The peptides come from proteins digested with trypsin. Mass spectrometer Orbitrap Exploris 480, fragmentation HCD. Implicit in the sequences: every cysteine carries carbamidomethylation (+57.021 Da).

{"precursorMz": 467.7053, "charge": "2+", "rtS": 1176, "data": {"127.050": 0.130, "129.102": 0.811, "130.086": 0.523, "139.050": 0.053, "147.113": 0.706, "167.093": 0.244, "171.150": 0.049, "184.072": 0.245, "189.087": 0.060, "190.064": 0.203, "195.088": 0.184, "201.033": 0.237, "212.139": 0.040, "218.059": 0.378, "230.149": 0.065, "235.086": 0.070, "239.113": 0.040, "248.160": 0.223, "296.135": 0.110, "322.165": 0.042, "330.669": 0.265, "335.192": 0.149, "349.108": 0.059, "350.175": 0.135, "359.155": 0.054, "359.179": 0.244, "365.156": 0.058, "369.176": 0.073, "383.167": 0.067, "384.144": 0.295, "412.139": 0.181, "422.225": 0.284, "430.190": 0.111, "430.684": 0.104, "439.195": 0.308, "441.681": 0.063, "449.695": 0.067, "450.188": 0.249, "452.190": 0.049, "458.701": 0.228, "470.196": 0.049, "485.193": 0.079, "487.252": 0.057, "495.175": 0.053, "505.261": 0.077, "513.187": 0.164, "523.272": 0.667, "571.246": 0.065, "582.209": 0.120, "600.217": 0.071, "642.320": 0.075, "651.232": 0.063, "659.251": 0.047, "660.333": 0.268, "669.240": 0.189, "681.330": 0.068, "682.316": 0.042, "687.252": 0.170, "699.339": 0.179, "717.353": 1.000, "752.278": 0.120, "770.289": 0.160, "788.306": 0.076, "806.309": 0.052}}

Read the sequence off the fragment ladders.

Neutral mass 933.396 Da (precursor m/z 467.7053, 2+).

The y-ion series, read from the C-terminus, with a start of 19.018 (water plus a proton):
y1 147.113: +128.095 = K
y2 248.160: +101.047 = T
y3 335.192: +87.032 = S
y4 422.225: +87.033 = S
y5 523.272: +101.047 = T
y6 660.333: +137.061 = H
y7 717.353: +57.020 = G
The gap from the last y ion to the whole peptide (MH+) is 217.05, which corresponds to a gap consistent with C(+57.02) + G

b ladder, starting at 1.007 for a proton, read from the N-terminus:
b2 218.059: +217.052 = a gap consistent with C(+57.02) + G
b4 412.139: +194.080 = a gap consistent with G + H
b5 513.187: +101.048 = T
b6 600.217: +87.030 = S
b7 687.252: +87.035 = S
b8 788.306: +101.054 = T
Mass difference, last b ion to MH+ minus H2O: 128.09 = K

These singly charged ions give only part of the sequence: [217.052 Da]GHTSSTK.

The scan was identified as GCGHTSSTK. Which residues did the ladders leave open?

- GC[Carbamidomethyl]: calculated 217.052, observed 217.052
Calculated mass 933.397 Da; observed 933.396 Da.

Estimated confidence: near certain
Assignments:
- 147.113: y1
- 248.160: y2
- 335.192: y3
- 422.225: y4
- 523.272: y5
- 660.333: y6
- 330.669: y6++
- 717.353: y7
- 359.179: y7++
- 439.195: y8++
- 218.059: b2
- 412.139: b4
- 513.187: b5
- 600.217: b6
- 687.252: b7
- 788.306: b8
- 129.102: y1-H2O
- 130.086: y1-NH3
- 230.149: y2-H2O
- 505.261: y5-H2O
- 642.320: y6-H2O
- 699.339: y7-H2O
- 350.175: y7-H2O++
- 430.190: y8-H2O++
- 430.684: y8-NH3++
- 495.175: b5-H2O
- 582.209: b6-H2O
- 669.240: b7-H2O
- 770.289: b8-H2O
- 190.064: a2
- 384.144: a4
- 485.193: a5
- 458.701: precursor-H2O++
- 167.093: GH-CO internal
- 189.087: TS internal
- 195.088: GH internal
- 239.113: HT internal
- 296.135: GHT internal
- 383.167: GHTS internal